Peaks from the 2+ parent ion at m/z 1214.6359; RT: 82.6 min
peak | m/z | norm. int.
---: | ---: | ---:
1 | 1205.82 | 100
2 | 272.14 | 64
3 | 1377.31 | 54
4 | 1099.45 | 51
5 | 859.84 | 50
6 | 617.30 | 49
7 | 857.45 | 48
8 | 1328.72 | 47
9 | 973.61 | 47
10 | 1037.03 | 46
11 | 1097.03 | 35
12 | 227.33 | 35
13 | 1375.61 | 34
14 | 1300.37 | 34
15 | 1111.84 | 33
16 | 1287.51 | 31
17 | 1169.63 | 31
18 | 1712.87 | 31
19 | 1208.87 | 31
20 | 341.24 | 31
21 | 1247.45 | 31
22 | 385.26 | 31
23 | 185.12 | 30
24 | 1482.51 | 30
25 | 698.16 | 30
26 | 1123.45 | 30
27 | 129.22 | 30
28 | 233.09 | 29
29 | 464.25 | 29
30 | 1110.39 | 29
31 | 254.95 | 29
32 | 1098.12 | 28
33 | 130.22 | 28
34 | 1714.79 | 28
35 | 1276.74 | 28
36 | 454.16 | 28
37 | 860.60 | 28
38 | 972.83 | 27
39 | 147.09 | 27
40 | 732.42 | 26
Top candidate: SLAITTEPQLSNTVIENPEMLK - 90%
PTMs: none
Elemental formula: C105H178N26O37S
Calculated mass: 2427.2567 Da
Precursor error: +0.2 ppm
Intensity explained: 30%
Neutral mass: 2427.257 Da
Order not fixed by the main ion series: S1-A3, T5-E7, P8-S11, N12-V14, I15-N17, P18-L21
Labelled peaks: y1-H2O at 129.22, y1 at 147.09, b3 at 272.14, b4 at 385.26, y5 at 617.30, y8 at 973.61, b11-H2O at 1123.45, p-H2O++ at 1205.82, y11 at 1287.51, y15 at 1712.87

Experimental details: Taxonomy: Xenopus laevis. Conditions of this sample: material: egg extract; extract: biotinylated H3.3 N-terminal tail peptide pull-down, streptavidin beads. Protease for the digest: trypsin. Instrument: Orbitrap Fusion, HCD. Fragment tolerance: 0.5 m/z.